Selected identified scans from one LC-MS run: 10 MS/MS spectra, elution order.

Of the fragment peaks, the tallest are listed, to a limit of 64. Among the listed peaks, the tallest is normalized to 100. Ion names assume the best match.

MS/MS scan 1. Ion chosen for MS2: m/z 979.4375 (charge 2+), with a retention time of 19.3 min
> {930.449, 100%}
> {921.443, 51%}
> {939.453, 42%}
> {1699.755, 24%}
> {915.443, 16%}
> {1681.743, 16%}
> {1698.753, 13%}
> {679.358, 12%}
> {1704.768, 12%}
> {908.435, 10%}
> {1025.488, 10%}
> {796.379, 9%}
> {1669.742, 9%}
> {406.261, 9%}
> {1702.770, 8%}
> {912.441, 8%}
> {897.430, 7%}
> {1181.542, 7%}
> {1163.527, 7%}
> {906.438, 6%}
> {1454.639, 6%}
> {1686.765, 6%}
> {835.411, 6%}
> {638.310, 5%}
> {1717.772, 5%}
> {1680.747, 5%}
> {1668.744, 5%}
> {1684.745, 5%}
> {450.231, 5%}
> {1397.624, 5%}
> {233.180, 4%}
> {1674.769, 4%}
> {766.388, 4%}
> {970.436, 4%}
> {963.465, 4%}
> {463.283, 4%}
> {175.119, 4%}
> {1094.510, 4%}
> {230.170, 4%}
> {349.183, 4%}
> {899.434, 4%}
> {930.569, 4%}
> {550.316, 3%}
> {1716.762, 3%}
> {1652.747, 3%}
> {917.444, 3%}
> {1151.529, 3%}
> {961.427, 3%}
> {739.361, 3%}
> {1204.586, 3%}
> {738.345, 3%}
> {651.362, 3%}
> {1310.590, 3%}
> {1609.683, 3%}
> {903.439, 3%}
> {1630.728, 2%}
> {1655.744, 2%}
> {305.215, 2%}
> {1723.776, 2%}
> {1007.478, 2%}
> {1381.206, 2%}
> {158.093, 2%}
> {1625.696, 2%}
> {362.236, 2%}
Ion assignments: y1 (175.12); y3 (349.18); y4 (450.23); y6 (638.31); y7 (739.36); y8 (796.38); y9 (897.43); y10 (1025.49); b1 (406.26); b2 (463.28); b3 (550.32); b4 (679.36); b5 (766.39); b13 (1609.68); y1-NH3 (158.09); y10-H2O (1007.48); y11-H3PO4 (1094.51); y12-H3PO4 (1181.54); y13-H3PO4 (1310.59); y14-H3PO4 (1397.62); y15-H3PO4 (1454.64); b6-H3PO4 (835.41); b7-H3PO4 (963.47); a4 (651.36); precursor-H3PO4^2 (930.45); precursor-H2O^2 (970.44); tag ion (305.22)
Top candidate: (+304.21)-TGSESS(+79.97)QTGTSTTSSR
ID confidence: 0.98
Error: +0.3 ppm
Bonds covered: 13 of 15
Protein match: Eukaryotic translation initiation factor 4B (EIF4B, P23588)

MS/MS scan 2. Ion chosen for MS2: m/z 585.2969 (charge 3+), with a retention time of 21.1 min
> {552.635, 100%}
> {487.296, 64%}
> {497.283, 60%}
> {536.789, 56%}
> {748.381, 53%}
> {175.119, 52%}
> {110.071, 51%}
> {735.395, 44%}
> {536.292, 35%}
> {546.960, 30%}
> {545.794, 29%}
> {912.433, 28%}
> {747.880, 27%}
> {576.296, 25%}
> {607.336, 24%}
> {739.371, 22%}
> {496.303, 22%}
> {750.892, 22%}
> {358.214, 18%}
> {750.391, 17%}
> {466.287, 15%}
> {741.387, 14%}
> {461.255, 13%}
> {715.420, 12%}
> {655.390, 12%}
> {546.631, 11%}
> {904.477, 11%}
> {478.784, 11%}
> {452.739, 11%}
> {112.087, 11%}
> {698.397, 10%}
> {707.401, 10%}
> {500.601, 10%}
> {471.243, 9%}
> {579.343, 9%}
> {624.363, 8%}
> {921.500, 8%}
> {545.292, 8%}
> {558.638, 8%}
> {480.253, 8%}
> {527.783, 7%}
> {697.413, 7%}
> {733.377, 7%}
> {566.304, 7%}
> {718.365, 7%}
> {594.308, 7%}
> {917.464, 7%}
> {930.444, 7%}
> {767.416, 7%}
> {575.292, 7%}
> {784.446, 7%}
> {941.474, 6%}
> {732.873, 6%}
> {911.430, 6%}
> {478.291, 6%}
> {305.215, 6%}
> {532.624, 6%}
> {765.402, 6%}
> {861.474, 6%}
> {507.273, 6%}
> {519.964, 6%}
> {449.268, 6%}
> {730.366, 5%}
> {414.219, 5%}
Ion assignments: y1 (175.12); y6 (715.42); y6^2 (358.21); b2 (449.27); b4 (607.34); b5 (735.40); y6-H2O (697.41); y6-NH3 (698.40); y7-H3PO4 (784.45); y8-H3PO4 (921.50); y8-H3PO4^2 (461.26); b5-NH3 (718.37); b7-H3PO4 (941.47); b7-H3PO4^2 (471.24); b12-H3PO4^2 (741.39); a4 (579.34); a5 (707.40); precursor-H3PO4^3 (552.64); immonium H (110.07); immonium R-NH3 (112.09); tag ion (305.22)
Top candidate: (+304.21)-GSSAQHS(+79.97)PSSLRR
ID confidence: 0.99
Error: +5.5 ppm
Bonds covered: 5 of 12
Protein match: Endonuclease/exonuclease/phosphatase family domain-containing protein 1 (EEPD1, Q7L9B9)

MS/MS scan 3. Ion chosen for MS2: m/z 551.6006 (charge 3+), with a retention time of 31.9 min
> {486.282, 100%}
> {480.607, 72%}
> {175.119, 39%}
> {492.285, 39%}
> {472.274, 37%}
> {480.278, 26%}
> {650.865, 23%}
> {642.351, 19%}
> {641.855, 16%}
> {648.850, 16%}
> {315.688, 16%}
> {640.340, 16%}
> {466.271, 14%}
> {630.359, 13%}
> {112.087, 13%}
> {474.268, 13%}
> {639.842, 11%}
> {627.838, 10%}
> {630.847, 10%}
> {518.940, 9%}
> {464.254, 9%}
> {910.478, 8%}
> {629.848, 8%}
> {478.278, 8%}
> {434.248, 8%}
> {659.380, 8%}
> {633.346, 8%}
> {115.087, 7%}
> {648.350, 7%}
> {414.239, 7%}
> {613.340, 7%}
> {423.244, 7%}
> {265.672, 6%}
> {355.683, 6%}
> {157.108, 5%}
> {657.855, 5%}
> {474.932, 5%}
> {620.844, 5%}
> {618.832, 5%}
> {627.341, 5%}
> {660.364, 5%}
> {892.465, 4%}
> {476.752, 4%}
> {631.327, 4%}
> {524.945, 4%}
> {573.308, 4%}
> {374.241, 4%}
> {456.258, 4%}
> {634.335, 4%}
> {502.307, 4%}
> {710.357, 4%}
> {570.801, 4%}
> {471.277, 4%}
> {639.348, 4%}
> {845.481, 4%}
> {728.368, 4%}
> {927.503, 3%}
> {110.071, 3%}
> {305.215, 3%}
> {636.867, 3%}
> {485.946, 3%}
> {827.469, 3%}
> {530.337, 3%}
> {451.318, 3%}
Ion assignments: y1 (175.12); y4 (474.27); y5 (630.36); y5^2 (315.69); y1-H2O (157.11); y4-H2O (456.26); y5-NH3 (613.34); y6-NH3 (728.37); y8-H3PO4 (927.50); y8-H3PO4^2 (464.25); b2-H3PO4 (530.34); b2-H3PO4^2 (265.67); precursor-H3PO4^3 (518.94); immonium R-NH3 (112.09); tag ion (305.22)
Top candidate: (+304.21)-S(+79.97)RS(+79.97)IDRGLER
ID confidence: 0.90
Error: +1.9 ppm
Bonds covered: 3 of 9
Protein match: Pre-mRNA-splicing factor 38B (PRPF38B, Q5VTL8)

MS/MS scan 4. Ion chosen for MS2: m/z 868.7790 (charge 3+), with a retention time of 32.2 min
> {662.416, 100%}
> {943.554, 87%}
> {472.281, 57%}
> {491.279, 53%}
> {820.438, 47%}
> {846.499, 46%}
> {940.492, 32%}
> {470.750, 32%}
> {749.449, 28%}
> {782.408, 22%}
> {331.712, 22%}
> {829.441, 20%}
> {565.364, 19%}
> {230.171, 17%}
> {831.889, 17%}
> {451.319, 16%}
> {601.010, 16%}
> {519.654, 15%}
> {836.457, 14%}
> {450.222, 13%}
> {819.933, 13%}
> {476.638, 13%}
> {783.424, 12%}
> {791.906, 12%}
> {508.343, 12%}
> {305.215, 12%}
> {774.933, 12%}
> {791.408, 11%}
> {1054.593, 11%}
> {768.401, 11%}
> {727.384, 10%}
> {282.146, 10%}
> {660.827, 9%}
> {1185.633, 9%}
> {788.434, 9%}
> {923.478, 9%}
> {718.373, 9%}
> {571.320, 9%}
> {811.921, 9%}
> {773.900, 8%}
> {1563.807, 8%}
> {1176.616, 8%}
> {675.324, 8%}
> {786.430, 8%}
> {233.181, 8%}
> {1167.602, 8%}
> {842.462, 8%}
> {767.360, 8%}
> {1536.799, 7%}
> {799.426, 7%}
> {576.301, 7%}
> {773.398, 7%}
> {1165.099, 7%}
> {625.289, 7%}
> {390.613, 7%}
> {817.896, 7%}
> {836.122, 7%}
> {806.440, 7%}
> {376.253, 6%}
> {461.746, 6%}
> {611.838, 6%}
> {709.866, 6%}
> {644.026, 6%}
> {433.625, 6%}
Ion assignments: y1 (451.32); y2 (508.34); y3 (565.36); y4 (662.42); y4^2 (331.71); y5 (749.45); y6 (846.50); y7 (943.55); y7^2 (472.28); b1 (376.25); b2 (491.28); b8^2 (625.29); b11^2 (767.36); y8-NH3 (1054.59); y13-H2O^2 (774.93); b6-H3PO4 (940.49); b6-H3PO4^2 (470.75); b8-H3PO4^2 (576.30); b11-H3PO4^2 (718.37); b12-H3PO4 (1563.81); b12-H3PO4^2 (782.41); precursor-H3PO4^3 (836.12); int. PPS (282.15); tag ion (305.22); precursor-H3PO4^3 M+1 (836.46)
Top candidate: (+304.21)-ADHRSS(+79.97)PNVANQPPSPGGK(+304.21)
ID confidence: 0.90
Other possibilities: (+304.21)-ADHRS(+79.97)SPNVANQPPSPGGK(+304.21) (confidence 0.10)
Positional isomers that this scan does not fully resolve.
Error: +1.9 ppm
Bonds covered: 11 of 18
Protein match: Afadin (AFDN, P55196)

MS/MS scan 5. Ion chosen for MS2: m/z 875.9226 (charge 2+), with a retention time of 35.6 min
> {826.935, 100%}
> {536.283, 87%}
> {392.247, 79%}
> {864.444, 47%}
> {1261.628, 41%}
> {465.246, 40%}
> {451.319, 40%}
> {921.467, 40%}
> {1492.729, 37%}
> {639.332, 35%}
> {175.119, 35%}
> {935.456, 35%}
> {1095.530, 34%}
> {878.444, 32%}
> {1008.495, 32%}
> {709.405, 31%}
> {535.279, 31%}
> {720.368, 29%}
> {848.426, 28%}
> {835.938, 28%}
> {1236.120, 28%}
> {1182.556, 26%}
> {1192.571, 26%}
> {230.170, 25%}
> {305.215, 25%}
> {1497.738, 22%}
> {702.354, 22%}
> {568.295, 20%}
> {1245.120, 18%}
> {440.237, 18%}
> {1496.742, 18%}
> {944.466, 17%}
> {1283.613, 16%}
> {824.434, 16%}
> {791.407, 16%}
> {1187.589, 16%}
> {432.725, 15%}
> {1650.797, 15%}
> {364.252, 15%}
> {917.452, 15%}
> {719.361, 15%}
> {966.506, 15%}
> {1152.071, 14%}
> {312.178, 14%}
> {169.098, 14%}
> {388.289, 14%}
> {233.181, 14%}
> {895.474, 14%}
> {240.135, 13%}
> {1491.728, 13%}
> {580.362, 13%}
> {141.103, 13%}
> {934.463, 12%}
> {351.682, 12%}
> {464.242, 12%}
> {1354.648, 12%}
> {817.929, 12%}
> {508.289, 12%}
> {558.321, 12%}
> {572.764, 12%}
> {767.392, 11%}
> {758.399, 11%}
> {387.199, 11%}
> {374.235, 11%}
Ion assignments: y1 (451.32); y2 (580.36); y3 (709.41); y4 (824.43); y5 (895.47); y6 (966.51); b1 (392.25); y5-NH3 (878.44); y9-H3PO4 (1261.63); b3-H3PO4 (558.32); b5-H3PO4 (758.40); b7-H3PO4 (944.47); a1 (364.25); precursor-H3PO4^2 (826.94); tag ion (305.22)
Top candidate: (+304.21)-SPS(+79.97)EAADEEK(+304.21)
ID confidence: 0.98
Error: -0.7 ppm
Bonds covered: 7 of 9
Protein match: Isoform 2 of Ran-binding protein 3 (RANBP3, Q9H6Z4-2)

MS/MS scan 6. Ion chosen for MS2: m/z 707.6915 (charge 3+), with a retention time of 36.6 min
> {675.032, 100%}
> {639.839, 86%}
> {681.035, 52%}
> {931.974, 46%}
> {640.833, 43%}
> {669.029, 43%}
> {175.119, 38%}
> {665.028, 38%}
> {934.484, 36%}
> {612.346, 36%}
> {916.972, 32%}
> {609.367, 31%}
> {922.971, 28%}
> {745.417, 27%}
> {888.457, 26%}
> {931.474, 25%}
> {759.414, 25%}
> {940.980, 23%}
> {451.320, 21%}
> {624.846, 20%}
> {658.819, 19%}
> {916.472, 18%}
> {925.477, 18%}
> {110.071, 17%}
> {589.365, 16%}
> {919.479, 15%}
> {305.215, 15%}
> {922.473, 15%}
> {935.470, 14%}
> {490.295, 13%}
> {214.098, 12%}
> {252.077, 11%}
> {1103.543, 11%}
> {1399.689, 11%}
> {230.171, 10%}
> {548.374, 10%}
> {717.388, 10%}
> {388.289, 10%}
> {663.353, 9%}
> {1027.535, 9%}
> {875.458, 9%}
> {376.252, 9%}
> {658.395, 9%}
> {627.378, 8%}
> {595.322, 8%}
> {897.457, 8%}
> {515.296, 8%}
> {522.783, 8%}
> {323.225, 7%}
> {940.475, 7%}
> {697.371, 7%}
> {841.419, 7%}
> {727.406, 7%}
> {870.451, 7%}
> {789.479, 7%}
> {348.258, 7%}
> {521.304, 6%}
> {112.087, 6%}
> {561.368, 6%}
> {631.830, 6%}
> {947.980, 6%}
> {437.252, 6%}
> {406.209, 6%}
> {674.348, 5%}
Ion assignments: y1 (175.12); y5 (515.30); y6 (612.35); y7 (759.41); y8 (888.46); y9^2 (522.78); y11^2 (639.84); b1 (376.25); b2 (490.30); b3 (589.37); y6-NH3 (595.32); y8-H2O (870.45); y9-NH3 (1027.54); y12-H3PO4^2 (674.35); b5-H3PO4 (745.42); a1 (348.26); a3 (561.37); precursor-H3PO4^3 (675.03); immonium H (110.07); immonium R-NH3 (112.09); tag ion (305.22)
Top candidate: (+304.21)-ANVSS(+79.97)PHREFPPATAR
ID confidence: 0.95
Error: +1.8 ppm
Bonds covered: 10 of 15
Protein match: Proteasome inhibitor PI31 subunit (PSMF1, Q92530)

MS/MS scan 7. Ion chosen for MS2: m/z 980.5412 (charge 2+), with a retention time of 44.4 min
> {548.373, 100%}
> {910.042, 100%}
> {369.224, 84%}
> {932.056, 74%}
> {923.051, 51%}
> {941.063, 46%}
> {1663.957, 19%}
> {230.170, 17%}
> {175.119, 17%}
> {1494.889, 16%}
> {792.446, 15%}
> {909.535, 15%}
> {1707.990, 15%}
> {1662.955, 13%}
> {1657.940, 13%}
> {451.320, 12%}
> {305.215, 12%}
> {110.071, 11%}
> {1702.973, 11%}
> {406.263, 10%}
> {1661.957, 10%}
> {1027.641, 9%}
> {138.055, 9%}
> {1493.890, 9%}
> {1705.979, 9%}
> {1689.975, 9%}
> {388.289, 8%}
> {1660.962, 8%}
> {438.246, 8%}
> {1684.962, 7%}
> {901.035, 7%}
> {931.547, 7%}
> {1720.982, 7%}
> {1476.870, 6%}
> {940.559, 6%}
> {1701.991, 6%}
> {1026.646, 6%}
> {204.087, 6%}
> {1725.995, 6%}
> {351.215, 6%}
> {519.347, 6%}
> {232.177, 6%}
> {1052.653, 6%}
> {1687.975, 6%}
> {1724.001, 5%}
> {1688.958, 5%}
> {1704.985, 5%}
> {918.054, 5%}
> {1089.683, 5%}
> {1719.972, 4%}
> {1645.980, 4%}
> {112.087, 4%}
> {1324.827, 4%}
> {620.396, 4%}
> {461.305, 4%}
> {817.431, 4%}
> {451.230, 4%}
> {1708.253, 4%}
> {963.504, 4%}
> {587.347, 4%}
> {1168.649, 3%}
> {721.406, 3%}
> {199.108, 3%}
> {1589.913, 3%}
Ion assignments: y1 (175.12); y3 (369.22); y7 (1168.65); b1 (406.26); b2 (519.35); b3 (620.40); b5 (792.45); y3-H2O (351.22); y4-H3PO4 (438.25); b9-H3PO4 (1493.89); b11-H3PO4 (1687.98); precursor-H3PO4^2 (931.55); immonium R-NH3 (112.09); tag ion (305.22)
Top candidate: (+304.21)-TLTGDVK(+304.21)TS(+79.97)PPR
ID confidence: 0.98
Error: -0.5 ppm
Bonds covered: 6 of 11
Protein match: AKT-interacting protein (AKTIP, Q9H8T0)

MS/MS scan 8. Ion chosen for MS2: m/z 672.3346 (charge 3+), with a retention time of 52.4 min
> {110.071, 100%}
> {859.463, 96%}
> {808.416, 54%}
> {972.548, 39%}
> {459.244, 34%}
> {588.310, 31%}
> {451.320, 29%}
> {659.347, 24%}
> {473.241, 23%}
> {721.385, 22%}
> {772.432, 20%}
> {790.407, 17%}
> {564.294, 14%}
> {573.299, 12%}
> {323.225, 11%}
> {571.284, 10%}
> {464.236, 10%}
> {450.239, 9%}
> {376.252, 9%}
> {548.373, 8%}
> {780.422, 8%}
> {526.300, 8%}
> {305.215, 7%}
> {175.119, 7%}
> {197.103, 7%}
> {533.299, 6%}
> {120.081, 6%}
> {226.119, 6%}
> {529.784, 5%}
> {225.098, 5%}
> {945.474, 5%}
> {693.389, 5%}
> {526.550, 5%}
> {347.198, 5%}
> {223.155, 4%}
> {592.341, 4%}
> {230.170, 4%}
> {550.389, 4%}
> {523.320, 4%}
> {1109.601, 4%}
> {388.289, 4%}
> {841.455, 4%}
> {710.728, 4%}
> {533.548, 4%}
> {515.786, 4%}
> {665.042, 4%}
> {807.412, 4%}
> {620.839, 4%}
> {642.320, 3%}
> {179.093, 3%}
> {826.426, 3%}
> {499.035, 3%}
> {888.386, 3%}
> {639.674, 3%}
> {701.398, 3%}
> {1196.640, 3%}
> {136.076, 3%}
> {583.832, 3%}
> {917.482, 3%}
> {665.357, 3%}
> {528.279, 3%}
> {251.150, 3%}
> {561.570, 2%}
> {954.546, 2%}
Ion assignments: y1 (175.12); y5 (588.31); y6 (659.35); y7 (772.43); y8 (859.46); y9 (972.55); y10 (1109.60); y11 (1196.64); b1 (376.25); b2 (523.32); y5-NH3 (571.28); y6-NH3 (642.32); y8-H2O (841.46); y9-H2O (954.55); b3-H3PO4 (592.34); b4-H3PO4 (721.39); b5-H3PO4 (808.42); b5-H2O (888.39); b6-H3PO4 (945.47); b7-H3PO4^2 (529.78); b8-H3PO4^2 (573.30); b10-H3PO4^2 (665.36); precursor-H3PO4^3 (639.67); int. SH-CO (197.10); int. HI-CO (223.16); int. SH (225.10); int. PQ (226.12); int. HI (251.15); immonium H (110.07); immonium F (120.08); tag ion (305.22)
Top candidate: (+304.21)-AFS(+79.97)ESHISLAPQSTR
ID confidence: 0.98
Error: -1.3 ppm
Bonds covered: 10 of 14
Protein match: Protein Shroom4 (SHROOM4, Q9ULL8)

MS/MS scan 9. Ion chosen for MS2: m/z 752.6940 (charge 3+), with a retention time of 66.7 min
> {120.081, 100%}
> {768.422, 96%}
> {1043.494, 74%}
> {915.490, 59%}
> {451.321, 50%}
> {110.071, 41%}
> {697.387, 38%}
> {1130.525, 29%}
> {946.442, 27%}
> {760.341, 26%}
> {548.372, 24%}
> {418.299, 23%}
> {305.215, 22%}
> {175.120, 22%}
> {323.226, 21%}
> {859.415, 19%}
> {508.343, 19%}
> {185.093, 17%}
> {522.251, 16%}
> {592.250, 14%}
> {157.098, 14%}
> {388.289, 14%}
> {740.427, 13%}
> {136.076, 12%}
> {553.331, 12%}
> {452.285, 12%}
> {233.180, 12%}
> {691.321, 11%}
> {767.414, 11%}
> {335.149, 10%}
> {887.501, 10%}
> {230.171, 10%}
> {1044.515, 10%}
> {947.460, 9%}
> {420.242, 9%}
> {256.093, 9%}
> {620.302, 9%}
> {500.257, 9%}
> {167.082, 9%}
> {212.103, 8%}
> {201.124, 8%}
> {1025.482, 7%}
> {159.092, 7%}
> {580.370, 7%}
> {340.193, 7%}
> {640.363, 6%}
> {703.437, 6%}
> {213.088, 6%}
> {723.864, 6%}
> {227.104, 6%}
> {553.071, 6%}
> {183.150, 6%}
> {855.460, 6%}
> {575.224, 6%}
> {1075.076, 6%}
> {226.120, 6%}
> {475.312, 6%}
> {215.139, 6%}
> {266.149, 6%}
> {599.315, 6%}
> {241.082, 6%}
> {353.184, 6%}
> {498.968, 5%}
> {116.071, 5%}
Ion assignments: y1 (175.12); y2 (335.15); y4 (592.25); y5 (691.32); b1 (452.29); b2 (553.33); b3 (640.36); b4 (697.39); b5 (768.42); b6 (915.49); y4-NH3 (575.22); y6-H3PO4 (760.34); y7-H3PO4 (859.42); y8-H3PO4 (946.44); y9-H3PO4 (1043.49); y9-H3PO4^2 (522.25); y10-H3PO4 (1130.53); a5 (740.43); a6 (887.50); int. SP-CO (157.10); int. SP-H2O (167.08); int. SP (185.09); int. LS (201.12); immonium F (120.08); tag ion (305.22)
Top candidate: (+304.21)-FTSGAFLSPSVS(+79.97)VQEC(+57.02)R
ID confidence: 0.98
Error: -0.7 ppm
Bonds covered: 10 of 16
Protein match: Nuclear pore complex protein Nup98-Nup96 (NUP98, P52948)

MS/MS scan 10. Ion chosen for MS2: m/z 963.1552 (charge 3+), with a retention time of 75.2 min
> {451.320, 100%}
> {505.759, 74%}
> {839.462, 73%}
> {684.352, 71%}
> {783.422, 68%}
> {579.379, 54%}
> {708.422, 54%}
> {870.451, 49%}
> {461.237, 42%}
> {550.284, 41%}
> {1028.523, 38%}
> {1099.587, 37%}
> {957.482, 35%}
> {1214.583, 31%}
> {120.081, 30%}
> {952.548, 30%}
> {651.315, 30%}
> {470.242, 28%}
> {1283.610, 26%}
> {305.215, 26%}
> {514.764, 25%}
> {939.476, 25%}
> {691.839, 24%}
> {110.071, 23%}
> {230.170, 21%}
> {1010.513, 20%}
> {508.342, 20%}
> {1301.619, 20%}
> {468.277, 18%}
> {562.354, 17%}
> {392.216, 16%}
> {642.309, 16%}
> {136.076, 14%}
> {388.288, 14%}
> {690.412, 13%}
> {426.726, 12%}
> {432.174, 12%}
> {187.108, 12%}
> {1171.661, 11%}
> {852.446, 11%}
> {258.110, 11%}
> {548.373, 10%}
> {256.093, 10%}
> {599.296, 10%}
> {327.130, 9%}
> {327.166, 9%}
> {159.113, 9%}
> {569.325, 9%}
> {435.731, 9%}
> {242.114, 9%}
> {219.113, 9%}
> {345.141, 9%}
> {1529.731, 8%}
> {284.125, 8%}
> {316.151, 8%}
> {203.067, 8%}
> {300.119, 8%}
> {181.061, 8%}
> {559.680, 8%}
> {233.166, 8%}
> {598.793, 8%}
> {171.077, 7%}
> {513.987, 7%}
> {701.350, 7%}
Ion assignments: y1 (451.32); y2 (579.38); y3 (708.42); y4 (839.46); y5 (952.55); b1 (468.28); b2 (569.33); b3 (684.35); b4 (783.42); b5 (870.45); b6 (957.48); b7 (1028.52); b9 (1214.58); b10 (1301.62); b12 (1529.73); y2-NH3 (562.35); y3-H2O (690.41); b5-H2O (852.45); b6-H2O (939.48); b7-H2O (1010.51); b10-H2O (1283.61); int. VS-CO (159.11); int. VS (187.11); int. DS (203.07); int. AF (219.11); int. EQ (258.11); int. TDV (316.15); int. SAAD (345.14); immonium F (120.08); immonium Y (136.08); tag ion (305.22)
Top candidate: (+304.21)-YTDVSSAADSVESTAFIMEQK(+304.21)
ID confidence: 0.99
Error: -0.6 ppm
Bonds covered: 15 of 20
Protein match: Cordon-bleu protein-like 1 (COBLL1, Q53SF7)

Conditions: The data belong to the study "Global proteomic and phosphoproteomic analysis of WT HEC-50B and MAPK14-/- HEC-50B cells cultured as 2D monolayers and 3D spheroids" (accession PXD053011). The sample was obtained from Homo sapiens. The study asks how 3D spheroid culture, which mimics malignant peritoneal effusion, changes the proteome and phosphoproteome of high grade endometrial carcinoma cells, and whether the kinase MAPK14 (p38a) is needed for these changes. Wild type and MAPK14 knockout HEC-50B cells were grown as 2D monolayers or 3D spheroids for 12 days in biological triplicate, then TMTpro 16plex labelled and pooled. These runs are the phosphopeptide-enriched fractions of the pooled plex. Recorded for this sample: strain: HEC-50B; material: cells; time: 12 days culture; extract: phosphopeptides (Fe-NTA enrichment); mixed conditions: wild type and MAPK14 knockout, 2D monolayer and 3D spheroid; fraction: 3. Proteins were digested with trypsin. Run on Orbitrap Exploris 480, fragmented with HCD.